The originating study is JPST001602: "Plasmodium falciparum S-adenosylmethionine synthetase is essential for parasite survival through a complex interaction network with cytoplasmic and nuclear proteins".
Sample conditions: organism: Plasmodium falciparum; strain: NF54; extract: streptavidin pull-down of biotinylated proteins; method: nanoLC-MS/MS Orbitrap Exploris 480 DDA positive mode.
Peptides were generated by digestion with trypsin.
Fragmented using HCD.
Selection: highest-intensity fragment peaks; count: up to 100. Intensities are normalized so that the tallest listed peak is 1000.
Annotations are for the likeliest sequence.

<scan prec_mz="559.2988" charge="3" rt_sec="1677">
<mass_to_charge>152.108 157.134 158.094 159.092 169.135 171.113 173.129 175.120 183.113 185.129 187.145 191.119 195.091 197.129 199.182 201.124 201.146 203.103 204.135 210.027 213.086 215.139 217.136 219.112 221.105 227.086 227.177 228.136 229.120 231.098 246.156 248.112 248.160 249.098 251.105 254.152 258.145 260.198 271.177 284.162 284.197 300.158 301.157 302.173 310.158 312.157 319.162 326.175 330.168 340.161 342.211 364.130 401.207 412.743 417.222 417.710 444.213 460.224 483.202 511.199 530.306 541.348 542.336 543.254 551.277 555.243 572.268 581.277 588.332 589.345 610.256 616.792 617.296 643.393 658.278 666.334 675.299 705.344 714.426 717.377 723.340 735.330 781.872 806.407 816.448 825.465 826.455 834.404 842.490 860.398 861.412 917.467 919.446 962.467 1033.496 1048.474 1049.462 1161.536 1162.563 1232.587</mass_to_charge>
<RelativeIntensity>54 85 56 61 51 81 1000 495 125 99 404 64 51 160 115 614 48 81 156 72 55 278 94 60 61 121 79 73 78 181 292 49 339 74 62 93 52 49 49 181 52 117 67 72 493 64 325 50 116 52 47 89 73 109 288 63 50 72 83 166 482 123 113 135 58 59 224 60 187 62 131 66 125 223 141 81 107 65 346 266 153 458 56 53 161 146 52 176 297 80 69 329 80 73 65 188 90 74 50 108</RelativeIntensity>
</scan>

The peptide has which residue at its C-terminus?
Arginine, written R.

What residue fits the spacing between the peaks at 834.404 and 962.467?
A residue mass of 128.059, that of glutamine (Q), matches the observed gap of 128.063.

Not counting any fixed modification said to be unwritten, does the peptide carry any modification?
No modifications to list.

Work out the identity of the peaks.
175.120 -> y1; 417.222 -> y3; 530.306 -> y4; 643.393 -> y5; 714.426 -> y6; 842.490 -> y7; 444.213 -> b4; 572.268 -> b5; 735.330 -> b6; 834.404 -> b7; 417.710 -> b7²⁺; 962.467 -> b8; 1033.496 -> b9; 158.094 -> y1-NH3; 825.465 -> y7-NH3; 555.243 -> b5-NH3; 806.407 -> a7

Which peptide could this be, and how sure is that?
1) KGEEQYVQALINQR | 99%